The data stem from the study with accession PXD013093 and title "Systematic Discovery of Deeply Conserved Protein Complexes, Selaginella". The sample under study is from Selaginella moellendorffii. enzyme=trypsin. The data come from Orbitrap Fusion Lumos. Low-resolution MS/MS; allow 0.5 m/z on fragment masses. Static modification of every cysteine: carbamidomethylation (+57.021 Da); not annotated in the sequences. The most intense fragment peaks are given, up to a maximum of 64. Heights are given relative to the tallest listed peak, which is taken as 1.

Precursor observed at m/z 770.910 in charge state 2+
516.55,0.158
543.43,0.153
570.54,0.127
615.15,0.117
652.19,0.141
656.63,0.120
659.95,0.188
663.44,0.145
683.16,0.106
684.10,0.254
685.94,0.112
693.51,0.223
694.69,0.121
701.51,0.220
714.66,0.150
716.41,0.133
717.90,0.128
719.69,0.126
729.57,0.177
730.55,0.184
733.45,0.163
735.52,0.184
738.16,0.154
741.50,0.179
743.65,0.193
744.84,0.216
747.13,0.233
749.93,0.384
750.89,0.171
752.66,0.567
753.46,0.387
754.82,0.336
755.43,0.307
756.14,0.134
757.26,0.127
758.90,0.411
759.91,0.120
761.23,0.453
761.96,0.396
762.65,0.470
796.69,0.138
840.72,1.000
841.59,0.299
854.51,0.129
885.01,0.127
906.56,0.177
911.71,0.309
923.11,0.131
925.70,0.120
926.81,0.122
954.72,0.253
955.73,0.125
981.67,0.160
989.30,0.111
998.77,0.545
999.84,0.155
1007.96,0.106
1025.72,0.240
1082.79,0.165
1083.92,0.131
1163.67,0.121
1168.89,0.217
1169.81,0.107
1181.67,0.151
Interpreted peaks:
ion	m/z
y5	516.55
y7 +QV	743.65
y8 +P	840.72
y9 +A	911.71
y10 +S	998.77
y12 +GL	1168.89
b6	543.43
b8 +SA	701.51
b11 +PQV	1025.72
b12 +G	1082.79
y10-NH3	981.67
parent-H2O²⁺	761.96
y8 13C	841.59
y10 13C	999.84
b12 13C	1083.92
y12 13C	1169.81
ID: TDGVGLSAPQVGVNAR - near certain
Mods: none | Calculated mass: 1539.8005 Da | Intensity explained: 32%